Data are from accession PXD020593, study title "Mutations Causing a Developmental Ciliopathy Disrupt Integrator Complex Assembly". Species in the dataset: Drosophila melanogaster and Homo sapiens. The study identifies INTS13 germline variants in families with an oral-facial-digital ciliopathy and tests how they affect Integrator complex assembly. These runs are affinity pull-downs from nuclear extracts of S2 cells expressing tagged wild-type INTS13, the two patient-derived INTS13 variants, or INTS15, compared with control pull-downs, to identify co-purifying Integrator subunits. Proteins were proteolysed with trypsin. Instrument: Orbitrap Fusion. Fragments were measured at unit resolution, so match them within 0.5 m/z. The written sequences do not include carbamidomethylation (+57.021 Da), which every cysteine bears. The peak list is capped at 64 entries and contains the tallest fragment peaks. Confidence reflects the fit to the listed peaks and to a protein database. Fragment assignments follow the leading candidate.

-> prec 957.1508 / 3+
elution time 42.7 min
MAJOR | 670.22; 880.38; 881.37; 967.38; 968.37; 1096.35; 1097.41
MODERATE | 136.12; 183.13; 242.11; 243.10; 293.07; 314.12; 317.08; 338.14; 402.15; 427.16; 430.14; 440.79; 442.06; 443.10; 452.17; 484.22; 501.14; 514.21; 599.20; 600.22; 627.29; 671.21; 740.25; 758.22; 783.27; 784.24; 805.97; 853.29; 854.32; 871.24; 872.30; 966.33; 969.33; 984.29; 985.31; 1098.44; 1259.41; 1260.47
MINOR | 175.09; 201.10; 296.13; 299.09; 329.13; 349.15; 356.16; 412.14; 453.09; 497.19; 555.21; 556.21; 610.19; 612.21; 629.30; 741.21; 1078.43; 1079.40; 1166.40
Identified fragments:
y1: 175.09
y2: 338.14
y3: 452.17
y4: 599.20
y5: 670.22
y6: 783.27
y7: 880.38
y7(2+): 440.79
y8: 967.38
y9: 1096.35
y10: 1259.41
b4: 317.08
b5: 430.14
b6: 501.14
b7: 629.30
b8: 758.22
b9: 871.24
b10: 984.29
b16(2+): 805.97
y9-H2O: 1078.43
b4-H2O: 299.09
b5-H2O: 412.14
b7-NH3: 612.21
b8-H2O: 740.25
b9-H2O: 853.29
b10-H2O: 966.33
b12-H2O: 1166.40
a5: 402.15
imm. Y: 136.12
y3 iso1: 453.09
y4 iso1: 600.22
y5 iso1: 671.21
y6 iso1: 784.24
b9 iso1: 872.30
y7 iso1: 881.37
y8 iso1: 968.37
b10 iso1: 985.31
y10 iso1: 1260.47
Likeliest peptide: GGSDLAQELILSLQNAYESPLAFNYR - 0.99
Molecular formula: C128H197N33O42; Calculated mass: 2868.4294 Da; Error: +0.4 ppm; Matched intensity: 73%; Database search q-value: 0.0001; Protein match: Ribosomal RNA-processing protein 42 (Rrp42, Q29QQ9); Residues: 97-122; Taxon: Drosophila melanogaster; Observed mass: 2868.431 Da; Order taken from the database: G1-D4, L11-A16